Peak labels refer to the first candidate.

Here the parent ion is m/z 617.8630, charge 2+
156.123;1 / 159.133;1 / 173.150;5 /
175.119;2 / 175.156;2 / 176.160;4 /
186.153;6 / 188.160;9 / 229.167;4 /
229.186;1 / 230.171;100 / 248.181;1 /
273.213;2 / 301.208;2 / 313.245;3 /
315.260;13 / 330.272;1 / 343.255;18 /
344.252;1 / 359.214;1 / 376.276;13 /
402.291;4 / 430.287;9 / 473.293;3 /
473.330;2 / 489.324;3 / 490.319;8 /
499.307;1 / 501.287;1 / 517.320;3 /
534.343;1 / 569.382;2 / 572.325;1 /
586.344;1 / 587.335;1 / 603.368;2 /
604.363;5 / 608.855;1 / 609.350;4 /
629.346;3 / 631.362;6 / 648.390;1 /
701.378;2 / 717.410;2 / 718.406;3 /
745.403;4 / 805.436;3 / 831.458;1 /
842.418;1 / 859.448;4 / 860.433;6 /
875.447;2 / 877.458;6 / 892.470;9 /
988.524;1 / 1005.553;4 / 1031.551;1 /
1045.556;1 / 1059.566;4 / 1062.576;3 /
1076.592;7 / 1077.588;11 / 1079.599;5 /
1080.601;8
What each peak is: 376.276 (y1), 490.319 (y2), 604.363 (y3), 718.406 (y4), 805.436 (y5), 892.470 (y6), 343.255 (b1), 430.287 (b2), 517.320 (b3), 631.362 (b4), 745.403 (b5), 859.448 (b6), 473.293 (y2-17), 587.335 (y3-17), 701.378 (y4-17), 875.447 (y6-17), 499.307 (b3-18), 842.418 (b6-17), 315.260 (a1), 402.291 (a2), 489.324 (a3), 603.368 (a4), 717.410 (a5), 831.458 (a6), 608.855 (parent-18^2), 609.350 (parent-17^2), 230.171 (intact tag)
Rank 1: (+229.16)-LSSNNNK(+229.16)
How sure: 99%
Not ruled out: none
Modifications: a TMT 6/10/11-plex tag on the N-terminus and a TMT 6/10/11-plex tag on K7 | Precursor error: +2.6 ppm | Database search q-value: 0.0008 | Protein's organism: Mus musculus | Residues whose order the peaks leave open: none

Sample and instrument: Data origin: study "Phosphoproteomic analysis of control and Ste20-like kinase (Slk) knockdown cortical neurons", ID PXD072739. Source species: Mus musculus. Conditions of this sample: material: cultured cortical neurons; time: 14-15 days in vitro; medium: Basal Medium Eagle with B-27, FBS, glucose, L-glutamine; extract: phosphopeptide enrichment; mixed conditions: control vector (channels 126-128C) and Slk knockdown shRNA (channels 129N-131). Proteolysis: trypsin. These are HCD spectra acquired on Q Exactive.